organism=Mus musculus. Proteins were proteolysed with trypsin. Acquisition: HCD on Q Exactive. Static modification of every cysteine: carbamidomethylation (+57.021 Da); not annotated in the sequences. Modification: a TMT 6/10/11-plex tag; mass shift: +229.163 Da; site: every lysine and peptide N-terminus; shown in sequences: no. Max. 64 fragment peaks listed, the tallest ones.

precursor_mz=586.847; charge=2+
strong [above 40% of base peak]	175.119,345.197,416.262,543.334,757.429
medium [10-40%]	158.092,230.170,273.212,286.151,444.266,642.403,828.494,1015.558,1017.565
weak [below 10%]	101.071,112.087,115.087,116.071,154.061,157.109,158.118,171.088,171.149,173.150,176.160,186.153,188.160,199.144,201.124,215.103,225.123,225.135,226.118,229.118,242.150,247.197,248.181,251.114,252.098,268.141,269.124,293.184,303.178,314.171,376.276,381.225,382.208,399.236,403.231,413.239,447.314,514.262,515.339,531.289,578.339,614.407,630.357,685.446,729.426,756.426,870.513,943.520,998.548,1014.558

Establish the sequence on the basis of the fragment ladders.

The neutral mass calculated from the precursor m/z 586.847 and charge 2+ is 1171.679 Da.

For the y series, read from the C-terminus and start from water plus a proton (19.018):
y1 175.119: +156.101 = R
y2 303.178: +128.059 = Q
y3 416.262: +113.084 = L/I
y4 531.289: +115.027 = D
y5 630.357: +99.068 = V
y6 729.426: +99.069 = V
y7 828.494: +99.068 = V
Between the last y ion and the whole peptide (MH+): 344.19 = D with the terminal +229.16

The b series is read from the N-terminus and starts from a proton (1.007):
b1 345.197: +344.190 = D with the terminal +229.16
b2 444.266: +99.069 = V
b3 543.334: +99.068 = V
b4 642.403: +99.069 = V
b5 757.429: +115.026 = D
b6 870.513: +113.084 = L/I
Mass difference, last b ion to MH+ minus H2O: 284.16 = a gap that fits Q + R (order open)

Match: DVVVDIQR, calculated mass 1171.676 Da. These steps cannot tell L from I.

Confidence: high, 99%
What each peak is: [(101.07, "immonium Q"), (112.09, "immonium R-NH3"), (157.11, "y_1-H2O+"), (158.09, "y_1-NH3+"), (171.15, "internal VV-CO"), (175.12, "y_1+"), (199.14, "internal VV"), (201.12, "internal DI-CO"), (215.10, "internal VD"), (229.12, "internal DI"), (230.17, "cleaved tag"), (242.15, "internal IQ"), (286.15, "y_2-NH3+"), (303.18, "y_2+"), (314.17, "internal VVD"), (345.20, "b_1+"), (399.24, "y_3-NH3+"), (413.24, "internal VVVD"), (416.26, "y_3+"), (444.27, "b_2+"), (514.26, "y_4-NH3+"), (515.34, "a_3+"), (531.29, "y_4+"), (543.33, "b_3+"), (614.41, "a_4+"), (630.36, "y_5+"), (642.40, "b_4+"), (729.43, "y_6+"), (757.43, "b_5+"), (828.49, "y_7+"), (870.51, "b_6+")]